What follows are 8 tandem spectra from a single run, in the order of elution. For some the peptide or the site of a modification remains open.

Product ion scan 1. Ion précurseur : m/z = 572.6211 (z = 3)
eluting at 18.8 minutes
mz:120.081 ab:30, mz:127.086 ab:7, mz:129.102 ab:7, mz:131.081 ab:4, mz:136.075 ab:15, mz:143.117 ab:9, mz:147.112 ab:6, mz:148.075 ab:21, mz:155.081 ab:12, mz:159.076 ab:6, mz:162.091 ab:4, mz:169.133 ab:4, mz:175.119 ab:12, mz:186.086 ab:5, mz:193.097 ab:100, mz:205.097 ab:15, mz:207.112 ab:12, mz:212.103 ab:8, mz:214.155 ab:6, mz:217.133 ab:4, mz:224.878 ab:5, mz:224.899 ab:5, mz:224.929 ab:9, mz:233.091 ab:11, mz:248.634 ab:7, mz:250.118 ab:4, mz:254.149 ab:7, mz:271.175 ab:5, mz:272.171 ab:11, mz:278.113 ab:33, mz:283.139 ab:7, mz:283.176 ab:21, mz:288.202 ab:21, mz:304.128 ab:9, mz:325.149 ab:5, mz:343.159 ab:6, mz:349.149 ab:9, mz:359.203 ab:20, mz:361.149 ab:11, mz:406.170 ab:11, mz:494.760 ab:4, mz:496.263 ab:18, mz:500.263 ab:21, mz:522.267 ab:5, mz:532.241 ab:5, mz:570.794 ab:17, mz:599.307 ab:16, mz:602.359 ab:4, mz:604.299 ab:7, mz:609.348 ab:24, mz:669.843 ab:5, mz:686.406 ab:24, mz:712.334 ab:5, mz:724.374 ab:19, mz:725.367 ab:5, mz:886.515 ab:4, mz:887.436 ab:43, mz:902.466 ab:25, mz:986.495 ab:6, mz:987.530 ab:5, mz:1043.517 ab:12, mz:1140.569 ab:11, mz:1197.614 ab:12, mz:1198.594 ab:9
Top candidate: [+57.0215]-YGAGIGPGVYDIHSPR
How sure: more likely than not, 70%
Next best: other, less likely, 30%
Fragment matches: 127.09: GP-CO internal | 136.08: imm Y | 155.08: GP internal | 175.12: y1 | 186.09: GAG internal | 193.10: a1 | 212.10: GPG internal | 248.63: y4++ | 250.12: a2 | 254.15: PGV internal | 272.17: y2 | 278.11: b2 | 349.15: b3 | 359.20: y3 | 406.17: b4 | 496.26: y4 | 522.27: y9++ | 532.24: PGVYD internal | 570.79: y10++ | 599.31: y11++ | 609.35: y5 | 712.33: b8-H2O | 724.37: y6 | 887.44: y7 | 986.50: y8 | 1043.52: y9 | 1140.57: y10 | 1197.61: y11

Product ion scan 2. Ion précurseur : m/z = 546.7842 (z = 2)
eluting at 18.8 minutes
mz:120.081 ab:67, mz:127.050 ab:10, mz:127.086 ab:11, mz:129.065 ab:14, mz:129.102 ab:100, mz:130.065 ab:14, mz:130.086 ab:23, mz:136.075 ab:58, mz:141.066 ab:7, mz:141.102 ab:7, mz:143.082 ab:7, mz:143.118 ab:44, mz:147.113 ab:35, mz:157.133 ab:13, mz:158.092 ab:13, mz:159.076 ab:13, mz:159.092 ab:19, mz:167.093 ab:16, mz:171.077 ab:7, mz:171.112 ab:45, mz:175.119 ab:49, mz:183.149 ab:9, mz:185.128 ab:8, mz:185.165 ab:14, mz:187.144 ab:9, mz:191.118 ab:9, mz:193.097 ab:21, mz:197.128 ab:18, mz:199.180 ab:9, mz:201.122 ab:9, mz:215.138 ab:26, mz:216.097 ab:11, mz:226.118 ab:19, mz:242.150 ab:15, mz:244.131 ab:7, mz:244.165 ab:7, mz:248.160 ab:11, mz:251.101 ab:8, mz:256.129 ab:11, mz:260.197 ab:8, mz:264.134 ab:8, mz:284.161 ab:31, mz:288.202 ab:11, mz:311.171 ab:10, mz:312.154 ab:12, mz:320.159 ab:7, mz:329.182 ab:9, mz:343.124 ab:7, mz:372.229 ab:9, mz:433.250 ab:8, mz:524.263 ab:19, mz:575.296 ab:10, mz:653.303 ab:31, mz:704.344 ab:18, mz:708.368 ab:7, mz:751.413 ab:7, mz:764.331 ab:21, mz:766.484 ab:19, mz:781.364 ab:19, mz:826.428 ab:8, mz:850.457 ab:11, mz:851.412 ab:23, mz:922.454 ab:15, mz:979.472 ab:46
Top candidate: IGAFEE[+57.0215]ELK
How sure: less likely, 35%
Next best: IGAFEEE[+57.0215]LK, less likely, 35%; other, less likely, 30%
Fragment matches, taking the likeliest candidate: 120.08: imm F | 129.10: y1-H2O | 130.09: y1-NH3 | 143.12: a2 | 147.11: y1 | 171.11: b2 | 242.15: b3 | 260.20: y2 | 575.30: y4 | 704.34: y5 | 851.41: y6 | 922.45: y7 | 979.47: y8

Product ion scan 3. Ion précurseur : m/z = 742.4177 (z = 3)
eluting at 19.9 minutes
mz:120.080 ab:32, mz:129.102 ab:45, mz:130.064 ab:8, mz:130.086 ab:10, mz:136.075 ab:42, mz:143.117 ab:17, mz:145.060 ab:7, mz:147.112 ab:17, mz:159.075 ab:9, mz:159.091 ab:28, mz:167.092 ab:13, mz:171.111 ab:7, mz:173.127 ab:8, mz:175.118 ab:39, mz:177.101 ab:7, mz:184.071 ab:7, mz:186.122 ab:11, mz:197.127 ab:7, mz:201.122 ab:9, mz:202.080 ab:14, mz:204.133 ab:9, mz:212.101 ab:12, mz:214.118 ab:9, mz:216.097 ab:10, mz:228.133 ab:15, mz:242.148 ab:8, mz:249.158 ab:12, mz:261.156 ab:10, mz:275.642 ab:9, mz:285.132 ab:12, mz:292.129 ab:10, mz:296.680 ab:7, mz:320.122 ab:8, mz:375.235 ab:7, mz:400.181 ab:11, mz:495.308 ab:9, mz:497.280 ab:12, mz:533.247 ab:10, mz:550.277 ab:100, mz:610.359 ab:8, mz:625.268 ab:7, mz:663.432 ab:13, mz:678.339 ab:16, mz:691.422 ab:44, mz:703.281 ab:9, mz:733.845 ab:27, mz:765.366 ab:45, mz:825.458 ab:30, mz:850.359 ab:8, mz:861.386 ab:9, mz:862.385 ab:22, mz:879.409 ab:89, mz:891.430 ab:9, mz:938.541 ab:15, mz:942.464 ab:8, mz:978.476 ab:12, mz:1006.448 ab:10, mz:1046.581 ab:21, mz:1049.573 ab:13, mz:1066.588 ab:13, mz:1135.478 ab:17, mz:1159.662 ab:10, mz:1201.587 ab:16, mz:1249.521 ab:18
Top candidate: AGRPIPVPNSGIQISQLGH[+57.0215]VK
How sure: more likely than not, 70%
Next best: other, less likely, 30%
Fragment matches: 129.10: y1-H2O | 130.09: y1-NH3 | 147.11: y1 | 296.68: b6++ | 495.31: b5 | 497.28: y4 | 610.36: y5 | 663.43: a7 | 691.42: b7 | 825.46: y7 | 938.54: y8 | 1046.58: b11 | 1049.57: y9-NH3 | 1066.59: y9 | 1159.66: b12

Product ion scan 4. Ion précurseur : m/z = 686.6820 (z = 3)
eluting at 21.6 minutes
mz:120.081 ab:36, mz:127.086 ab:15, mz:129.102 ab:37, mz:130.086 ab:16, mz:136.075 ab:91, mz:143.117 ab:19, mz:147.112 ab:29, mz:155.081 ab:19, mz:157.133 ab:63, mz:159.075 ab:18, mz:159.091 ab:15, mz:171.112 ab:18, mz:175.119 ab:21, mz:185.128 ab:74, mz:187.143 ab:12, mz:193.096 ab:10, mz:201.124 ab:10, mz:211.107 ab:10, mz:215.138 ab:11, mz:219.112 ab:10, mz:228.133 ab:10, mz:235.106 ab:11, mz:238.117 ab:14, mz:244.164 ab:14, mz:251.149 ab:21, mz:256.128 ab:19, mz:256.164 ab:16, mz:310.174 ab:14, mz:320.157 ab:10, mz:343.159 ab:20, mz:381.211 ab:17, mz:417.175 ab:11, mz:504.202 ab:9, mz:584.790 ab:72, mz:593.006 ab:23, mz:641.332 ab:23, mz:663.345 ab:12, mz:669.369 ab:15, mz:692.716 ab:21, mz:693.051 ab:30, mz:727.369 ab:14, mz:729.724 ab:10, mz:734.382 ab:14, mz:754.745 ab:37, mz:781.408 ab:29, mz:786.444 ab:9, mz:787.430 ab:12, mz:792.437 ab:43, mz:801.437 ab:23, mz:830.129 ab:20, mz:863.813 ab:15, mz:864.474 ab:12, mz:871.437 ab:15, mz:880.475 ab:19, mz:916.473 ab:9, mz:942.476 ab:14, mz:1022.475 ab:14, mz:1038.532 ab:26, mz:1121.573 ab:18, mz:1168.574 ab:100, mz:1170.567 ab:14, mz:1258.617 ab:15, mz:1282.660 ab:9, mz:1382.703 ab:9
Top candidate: LAASDFATLPEAHAC[+71.0371]TAGLK
How sure: more likely than not, 70%
Next best: other, less likely, 30%
Fragment matches: 120.08: imm F | 129.10: y1-H2O | 130.09: y1-NH3 | 147.11: y1 | 157.13: a2 | 185.13: b2 | 256.16: b3 | 320.16: FAT internal | 584.79: y11++ | 641.33: y12++ | 663.35: y6 | 727.37: y14++ | 734.38: y7 | 871.44: y8 | 942.48: y9 | 1168.57: y11 | 1382.70: y13

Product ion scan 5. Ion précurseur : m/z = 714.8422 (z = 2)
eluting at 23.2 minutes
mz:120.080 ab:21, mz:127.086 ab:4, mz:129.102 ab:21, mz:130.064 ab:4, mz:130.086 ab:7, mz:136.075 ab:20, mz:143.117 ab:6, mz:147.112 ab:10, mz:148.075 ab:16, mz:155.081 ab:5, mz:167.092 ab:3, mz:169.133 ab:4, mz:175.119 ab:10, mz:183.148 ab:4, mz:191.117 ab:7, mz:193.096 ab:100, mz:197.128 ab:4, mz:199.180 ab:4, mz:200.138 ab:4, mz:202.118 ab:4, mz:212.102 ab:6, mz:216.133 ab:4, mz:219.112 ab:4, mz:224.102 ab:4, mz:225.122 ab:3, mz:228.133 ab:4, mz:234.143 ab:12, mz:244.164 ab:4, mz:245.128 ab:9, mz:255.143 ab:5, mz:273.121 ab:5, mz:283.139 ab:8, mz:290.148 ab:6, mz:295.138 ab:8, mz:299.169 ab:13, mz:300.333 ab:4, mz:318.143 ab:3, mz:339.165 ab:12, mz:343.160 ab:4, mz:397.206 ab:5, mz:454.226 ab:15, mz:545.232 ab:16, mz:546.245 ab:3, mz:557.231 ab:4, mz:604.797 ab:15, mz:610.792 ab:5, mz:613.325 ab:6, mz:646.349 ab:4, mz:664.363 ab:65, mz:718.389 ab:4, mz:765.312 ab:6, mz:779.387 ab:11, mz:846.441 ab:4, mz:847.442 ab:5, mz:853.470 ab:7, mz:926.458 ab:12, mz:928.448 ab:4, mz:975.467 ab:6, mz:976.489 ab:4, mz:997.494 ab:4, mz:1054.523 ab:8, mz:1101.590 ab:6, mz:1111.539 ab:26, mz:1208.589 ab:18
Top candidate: [+57.0215]-YPGGAFDPLGYSK
How sure: highly likely, 85%
Next best: other, less likely, 15%
Elemental formula: C67H93N15O20
Fragment matches: 120.08: imm F | 127.09: PG-CO internal | 129.10: y1-H2O | 130.09: y1-NH3 | 136.08: imm Y | 147.11: y1 | 155.08: PG internal | 191.12: AF-CO internal | 193.10: a1 | 212.10: PGG internal | 216.13: y2-H2O | 219.11: AF internal | 234.14: y2 | 283.14: PGGA internal | 290.15: a2 | 318.14: b2 | 397.21: y3 | 454.23: y4 | 545.23: PGGAFD internal | 604.80: y12++ | 646.35: y6-H2O | 664.36: y6 | 765.31: b7 | 779.39: y7 | 926.46: y8 | 997.49: y9 | 1054.52: y10 | 1111.54: y11 | 1208.59: y12

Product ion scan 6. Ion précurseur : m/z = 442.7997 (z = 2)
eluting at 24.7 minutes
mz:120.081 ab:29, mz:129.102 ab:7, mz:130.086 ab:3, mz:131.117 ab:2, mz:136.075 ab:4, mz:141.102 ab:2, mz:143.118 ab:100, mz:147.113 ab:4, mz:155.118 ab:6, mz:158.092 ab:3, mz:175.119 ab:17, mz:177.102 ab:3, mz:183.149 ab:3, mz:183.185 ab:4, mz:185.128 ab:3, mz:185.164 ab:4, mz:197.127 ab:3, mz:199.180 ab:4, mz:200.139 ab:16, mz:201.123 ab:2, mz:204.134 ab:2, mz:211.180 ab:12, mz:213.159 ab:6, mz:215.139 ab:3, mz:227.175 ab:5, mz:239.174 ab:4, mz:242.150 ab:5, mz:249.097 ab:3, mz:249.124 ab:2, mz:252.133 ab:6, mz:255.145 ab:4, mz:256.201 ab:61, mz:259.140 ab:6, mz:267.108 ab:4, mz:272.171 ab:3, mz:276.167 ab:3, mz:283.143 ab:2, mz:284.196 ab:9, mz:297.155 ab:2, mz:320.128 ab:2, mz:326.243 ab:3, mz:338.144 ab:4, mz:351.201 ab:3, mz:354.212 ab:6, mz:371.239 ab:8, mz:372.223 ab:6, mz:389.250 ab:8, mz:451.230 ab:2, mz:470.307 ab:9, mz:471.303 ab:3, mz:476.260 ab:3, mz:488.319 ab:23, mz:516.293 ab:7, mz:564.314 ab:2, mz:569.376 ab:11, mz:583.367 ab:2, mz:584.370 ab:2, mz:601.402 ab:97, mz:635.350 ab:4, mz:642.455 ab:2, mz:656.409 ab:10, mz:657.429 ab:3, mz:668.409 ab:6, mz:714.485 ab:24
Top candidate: [+57.0215]-LIIVLTR
How sure: highly likely, 90%
Elemental formula: C41H77N11O10
Fragment matches: 143.12: a1 | 158.09: y1-NH3 | 175.12: y1 | 185.16: IV-CO internal | 197.13: LT-H2O internal | 199.18: II-CO internal | 213.16: IV internal | 215.14: LT internal | 227.18: II internal | 256.20: a2 | 259.14: y2-NH3 | 276.17: y2 | 284.20: b2 | 326.24: IIV internal | 371.24: y3-H2O | 372.22: y3-NH3 | 389.25: y3 | 470.31: y4-H2O | 488.32: y4 | 584.37: y5-NH3 | 601.40: y5 | 714.49: y6

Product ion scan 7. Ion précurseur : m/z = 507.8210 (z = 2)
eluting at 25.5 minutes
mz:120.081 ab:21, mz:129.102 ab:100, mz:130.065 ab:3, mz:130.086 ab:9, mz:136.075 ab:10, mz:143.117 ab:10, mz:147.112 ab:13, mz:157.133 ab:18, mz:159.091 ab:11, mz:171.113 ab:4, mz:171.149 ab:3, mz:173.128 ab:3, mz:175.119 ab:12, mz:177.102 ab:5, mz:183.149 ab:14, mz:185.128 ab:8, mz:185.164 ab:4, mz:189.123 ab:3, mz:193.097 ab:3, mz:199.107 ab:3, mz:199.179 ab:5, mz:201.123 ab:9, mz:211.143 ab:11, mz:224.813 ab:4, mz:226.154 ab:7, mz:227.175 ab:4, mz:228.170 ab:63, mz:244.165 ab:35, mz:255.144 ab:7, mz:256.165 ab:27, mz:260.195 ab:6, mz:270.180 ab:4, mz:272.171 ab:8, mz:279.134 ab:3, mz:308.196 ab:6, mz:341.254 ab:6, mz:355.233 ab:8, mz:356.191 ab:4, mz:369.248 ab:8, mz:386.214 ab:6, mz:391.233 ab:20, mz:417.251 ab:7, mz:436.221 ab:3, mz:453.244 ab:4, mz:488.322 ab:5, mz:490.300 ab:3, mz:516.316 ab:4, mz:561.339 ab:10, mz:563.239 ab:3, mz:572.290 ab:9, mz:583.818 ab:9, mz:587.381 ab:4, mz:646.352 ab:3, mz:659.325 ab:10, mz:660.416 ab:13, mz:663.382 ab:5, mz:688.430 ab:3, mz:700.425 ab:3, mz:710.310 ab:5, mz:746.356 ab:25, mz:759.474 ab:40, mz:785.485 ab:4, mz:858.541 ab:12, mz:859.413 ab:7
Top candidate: [+57.0215]-VVVVGIFPK
How sure: highly likely, 85%
Next best: other, less likely, 15%
Elemental formula: C50H83N11O11
Fragment matches: 120.08: imm F | 129.10: a1 | 130.09: y1-NH3 | 143.12: GI-CO internal | 147.11: y1 | 171.11: GI internal | 226.15: y2-H2O | 228.17: a2 | 244.17: y2 | 256.17: b2 | 270.18: VGI internal | 355.23: b3 | 369.25: VVGI internal | 391.23: y3 | 417.25: VGIF internal | 561.34: y5 | 759.47: y7 | 858.54: y8

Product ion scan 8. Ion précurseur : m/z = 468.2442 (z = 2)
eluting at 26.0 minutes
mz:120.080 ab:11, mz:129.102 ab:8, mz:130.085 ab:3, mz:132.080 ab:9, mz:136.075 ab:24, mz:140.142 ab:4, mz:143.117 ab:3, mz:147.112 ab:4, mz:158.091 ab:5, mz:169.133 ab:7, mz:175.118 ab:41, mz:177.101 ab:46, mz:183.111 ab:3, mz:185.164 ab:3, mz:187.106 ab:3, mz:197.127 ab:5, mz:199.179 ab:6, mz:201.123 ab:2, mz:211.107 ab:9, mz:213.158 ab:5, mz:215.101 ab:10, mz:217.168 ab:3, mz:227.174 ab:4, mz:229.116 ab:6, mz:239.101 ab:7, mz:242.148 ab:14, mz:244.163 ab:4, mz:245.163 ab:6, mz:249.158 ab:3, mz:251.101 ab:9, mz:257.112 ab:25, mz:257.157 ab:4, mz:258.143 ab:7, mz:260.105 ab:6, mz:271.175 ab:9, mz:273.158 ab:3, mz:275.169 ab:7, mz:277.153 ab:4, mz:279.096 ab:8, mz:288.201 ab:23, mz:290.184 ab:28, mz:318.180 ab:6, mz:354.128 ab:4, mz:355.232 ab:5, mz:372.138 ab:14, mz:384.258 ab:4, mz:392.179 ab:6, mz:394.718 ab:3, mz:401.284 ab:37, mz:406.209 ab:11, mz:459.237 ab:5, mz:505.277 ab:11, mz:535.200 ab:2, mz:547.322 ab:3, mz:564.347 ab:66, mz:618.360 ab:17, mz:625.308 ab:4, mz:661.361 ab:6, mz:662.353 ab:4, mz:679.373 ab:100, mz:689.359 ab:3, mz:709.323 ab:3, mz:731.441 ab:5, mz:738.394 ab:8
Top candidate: [+27.9949]-EVDYLLR
How sure: about even, 45%
Next best: [+27.9949]-EVDYLIR, about even, 45%
Fragment matches, taking the likeliest candidate: 136.08: imm Y | 158.09: y1-NH3 | 175.12: y1 | 187.11: VD-CO internal | 199.18: LL-CO internal | 215.10: VD internal | 227.17: LL internal | 229.12: a2 | 239.10: b2-H2O | 249.16: YL-CO internal | 251.10: DY-CO internal | 257.11: b2 | 271.18: y2-NH3 | 277.15: YL internal | 279.10: DY internal | 288.20: y2 | 354.13: b3-H2O | 372.14: b3 | 384.26: y3-NH3 | 392.18: DYL internal | 401.28: y3 | 459.24: precursor-H2O++ | 535.20: b4 | 547.32: y4-NH3 | 564.35: y4 | 661.36: y5-H2O | 662.35: y5-NH3 | 679.37: y5

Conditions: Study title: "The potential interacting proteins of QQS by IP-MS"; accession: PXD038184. This sample is of Arabidopsis thaliana origin. Experimental condition: material: anthers; time: flower stage 12-15; extract: immunoprecipitate. Proteins were proteolysed with trypsin. Spectra were recorded on LTQ using HCD fragmentation.